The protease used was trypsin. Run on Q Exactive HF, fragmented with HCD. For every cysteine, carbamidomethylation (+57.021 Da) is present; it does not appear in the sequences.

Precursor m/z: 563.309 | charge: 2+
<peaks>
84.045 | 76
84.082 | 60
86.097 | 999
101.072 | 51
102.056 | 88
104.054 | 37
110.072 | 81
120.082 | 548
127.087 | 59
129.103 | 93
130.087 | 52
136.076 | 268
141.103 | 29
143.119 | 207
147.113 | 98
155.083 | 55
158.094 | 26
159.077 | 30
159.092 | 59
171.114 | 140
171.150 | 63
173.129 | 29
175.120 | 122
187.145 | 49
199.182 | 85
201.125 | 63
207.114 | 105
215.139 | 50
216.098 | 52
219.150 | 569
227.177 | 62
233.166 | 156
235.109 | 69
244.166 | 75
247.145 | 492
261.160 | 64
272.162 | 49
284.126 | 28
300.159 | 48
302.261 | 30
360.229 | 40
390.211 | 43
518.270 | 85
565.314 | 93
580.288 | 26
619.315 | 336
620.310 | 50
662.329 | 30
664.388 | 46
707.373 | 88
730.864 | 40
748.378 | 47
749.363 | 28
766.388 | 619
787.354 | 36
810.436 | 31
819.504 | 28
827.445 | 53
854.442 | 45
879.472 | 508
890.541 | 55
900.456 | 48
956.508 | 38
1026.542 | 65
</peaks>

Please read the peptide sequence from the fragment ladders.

The 2+ precursor ion, m/z 563.309, has neutral mass 1124.603 Da.

y series, read from the C-terminus, beginning at water plus a proton (19.018):
y1 175.120: +156.102 = R
y3 390.211: +215.091 = a gap consistent with N + T, or Q + S
y4 518.270: +128.059 = Q
y5 619.315: +101.045 = T
y6 766.388: +147.073 = F
y7 879.472: +113.084 = L/I
y8 1026.542: +147.070 = F
Gap from the last y ion to MH+: 99.07 = V

Starting from a proton (1.007), the b series reads from the N-terminus:
b2 247.145: +246.138 = a gap consistent with F + V
b3 360.229: +113.084 = L/I

So far the sequence reads VFLFTQ[215.091]R, with masses in place of the unread parts. L stands for leucine or isoleucine, which have the same mass.

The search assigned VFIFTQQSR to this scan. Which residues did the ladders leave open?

Gap 215.091 -> QS (215.091)
Calculated mass 1124.598 Da; observed 1124.603 Da.

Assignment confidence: 99%
Annotated peaks: 86.097 [Imm-L/I] | 766.388 [y6] | 219.150 [a2] | 120.082 [Imm-F] | 879.472 [y7] | 247.145 [b2] | 619.315 [y5] | 233.166 [int(FI-CO)] | 175.120 [y1] | 518.270 [y4] | 84.045 [Imm-Q-NH3] | 1026.542 [y8] | 261.160 [int(FI)] | 216.098 [int(QS)] | 101.072 [Imm-Q] | 748.378 [y6-H2O] | 390.211 [y3] | 360.229 [b3] | 749.363 [y6-NH3] | 158.094 [y1-NH3]